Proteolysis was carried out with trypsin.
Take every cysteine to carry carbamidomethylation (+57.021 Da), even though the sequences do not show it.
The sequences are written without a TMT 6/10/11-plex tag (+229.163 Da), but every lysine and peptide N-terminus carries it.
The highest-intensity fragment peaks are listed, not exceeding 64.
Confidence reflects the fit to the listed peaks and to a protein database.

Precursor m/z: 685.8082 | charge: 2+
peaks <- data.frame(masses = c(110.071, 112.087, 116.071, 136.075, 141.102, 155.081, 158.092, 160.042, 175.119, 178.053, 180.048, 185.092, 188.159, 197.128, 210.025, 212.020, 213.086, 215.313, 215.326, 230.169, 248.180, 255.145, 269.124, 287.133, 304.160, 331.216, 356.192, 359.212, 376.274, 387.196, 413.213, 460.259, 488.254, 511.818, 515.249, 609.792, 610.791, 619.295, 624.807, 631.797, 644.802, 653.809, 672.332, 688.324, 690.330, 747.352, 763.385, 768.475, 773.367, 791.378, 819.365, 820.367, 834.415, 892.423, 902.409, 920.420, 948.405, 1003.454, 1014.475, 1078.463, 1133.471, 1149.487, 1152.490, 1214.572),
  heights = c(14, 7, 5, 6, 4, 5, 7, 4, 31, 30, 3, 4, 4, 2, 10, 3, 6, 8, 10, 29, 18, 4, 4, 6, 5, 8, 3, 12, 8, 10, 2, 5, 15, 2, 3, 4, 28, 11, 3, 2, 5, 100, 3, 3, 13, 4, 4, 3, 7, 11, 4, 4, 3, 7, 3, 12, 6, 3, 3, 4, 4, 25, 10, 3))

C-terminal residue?
Residue: arginine (R).

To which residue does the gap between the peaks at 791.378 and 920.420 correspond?
They sit 129.042 apart, and that matches glutamate (E) (residue mass 129.043).

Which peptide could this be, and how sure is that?
EEMATEM[Oxidation]ER, probability 99%

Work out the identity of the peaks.
- 112.087: immonium R-NH3
- 158.092: y1-NH3
- 175.119: y1
- 230.169: intact tag
- 287.133: y2-NH3
- 304.160: y2
- 331.216: a1
- 359.212: b1
- 387.196: y3-CH4SO
- 460.259: a2
- 488.254: b2
- 619.295: b3
- 653.809: parent-CH4SO^2
- 688.324: y6-CH4SO
- 690.330: b4
- 763.385: a5
- 773.367: b5-H2O
- 791.378: b5
- 819.365: y7-CH4SO
- 820.367: y7-CH4SO+i
- 892.423: a6
- 902.409: b6-H2O
- 920.420: b6
- 948.405: y8-CH4SO
- 1003.454: b7-CH4SO

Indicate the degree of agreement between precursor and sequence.
The computed m/z is 685.8101; the error is therefore -2.8 ppm.

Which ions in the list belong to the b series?
b1, b2, b3, b4, b5 and b6.

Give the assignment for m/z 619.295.
m/z: 619.295 | Ion: b3 | Description: the first 3 residues (EEM), charge 1+